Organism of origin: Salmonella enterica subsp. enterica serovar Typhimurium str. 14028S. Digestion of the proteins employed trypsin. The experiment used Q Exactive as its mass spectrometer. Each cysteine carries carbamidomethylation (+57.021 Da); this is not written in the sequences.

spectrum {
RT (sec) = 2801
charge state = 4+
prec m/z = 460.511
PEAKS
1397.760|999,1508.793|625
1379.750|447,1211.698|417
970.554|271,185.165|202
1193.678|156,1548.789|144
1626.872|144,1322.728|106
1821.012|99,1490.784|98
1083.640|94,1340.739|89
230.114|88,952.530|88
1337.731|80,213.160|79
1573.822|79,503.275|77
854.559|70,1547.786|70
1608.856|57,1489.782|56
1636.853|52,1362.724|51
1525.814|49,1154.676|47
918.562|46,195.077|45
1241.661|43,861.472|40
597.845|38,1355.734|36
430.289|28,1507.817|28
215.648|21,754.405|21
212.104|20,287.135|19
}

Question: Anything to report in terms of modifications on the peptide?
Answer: No, there is none to report.

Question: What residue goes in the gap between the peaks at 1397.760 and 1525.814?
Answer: The spacing of 128.054 matches glutamine (Q), whose residue mass is 128.059.

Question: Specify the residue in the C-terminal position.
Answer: Arginine (R).

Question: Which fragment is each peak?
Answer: {"y3": 430.289, "y3^2": 215.648, "y8": 970.554, "y9": 1083.640, "y10": 1154.676, "y11": 1211.698, "y12": 1340.739, "y13": 1397.760, "y14": 1525.814, "y15": 1626.872, "b2": 213.160, "y11-NH3^2": 597.845, "y12-H2O": 1322.728, "y13-H2O": 1379.750, "y14-H2O": 1507.817, "y14-NH3": 1508.793, "y14-H2O^2": 754.405, "y15-H2O": 1608.856, "y16-H2O^2": 861.472, "a2": 185.165, "int. TQ-H2O": 212.104, "int. TQ": 230.114, "int. TQG": 287.135}

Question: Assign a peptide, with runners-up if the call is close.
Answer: VLTQGEGAIPARTDRVR
P(correct): 0.99
Other candidates: none in contention